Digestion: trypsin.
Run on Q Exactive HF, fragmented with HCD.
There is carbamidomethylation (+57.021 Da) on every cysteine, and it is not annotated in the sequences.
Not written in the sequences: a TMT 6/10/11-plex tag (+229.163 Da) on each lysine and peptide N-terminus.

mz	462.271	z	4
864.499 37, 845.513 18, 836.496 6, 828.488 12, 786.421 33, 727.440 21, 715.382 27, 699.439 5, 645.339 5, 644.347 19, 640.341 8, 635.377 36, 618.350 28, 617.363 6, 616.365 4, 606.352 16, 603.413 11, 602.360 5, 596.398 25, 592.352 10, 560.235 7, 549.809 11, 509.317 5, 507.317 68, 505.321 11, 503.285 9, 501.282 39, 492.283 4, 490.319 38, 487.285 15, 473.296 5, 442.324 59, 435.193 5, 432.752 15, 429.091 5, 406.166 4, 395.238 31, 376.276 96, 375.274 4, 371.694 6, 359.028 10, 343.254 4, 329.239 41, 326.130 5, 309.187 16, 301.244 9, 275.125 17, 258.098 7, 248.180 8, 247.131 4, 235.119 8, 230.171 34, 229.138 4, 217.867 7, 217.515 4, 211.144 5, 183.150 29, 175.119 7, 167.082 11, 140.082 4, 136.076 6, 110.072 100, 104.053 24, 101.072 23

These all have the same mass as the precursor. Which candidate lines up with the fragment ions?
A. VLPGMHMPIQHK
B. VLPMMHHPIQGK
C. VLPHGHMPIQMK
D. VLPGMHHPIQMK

(D)
The b and y ions that match come to 7 for A, 3 for B, 9 for C and 13 for D.

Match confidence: 99%
Peaks accounted for: immonium Q (101.07); immonium M (104.05); immonium H (110.07); int. LP-CO (183.15); int. LP (211.14); cleaved tag (230.17); int. HP (235.12); int. HH-CO (247.13); int. HH (275.13); a1 (301.24); int. GMH (326.13); b1 (329.24); y1 (376.28); int. MHH (406.17); b6^2 (432.75); b2 (442.32); b7^2 (501.28); y2 (507.32); b8^2 (549.81); b4 (596.40); b9^2 (606.35); y3-H2O (617.36); y3-NH3 (618.35); y3 (635.38); a5 (699.44); b5 (727.44); y5-NH3 (828.49); y5 (845.51); b6 (864.50)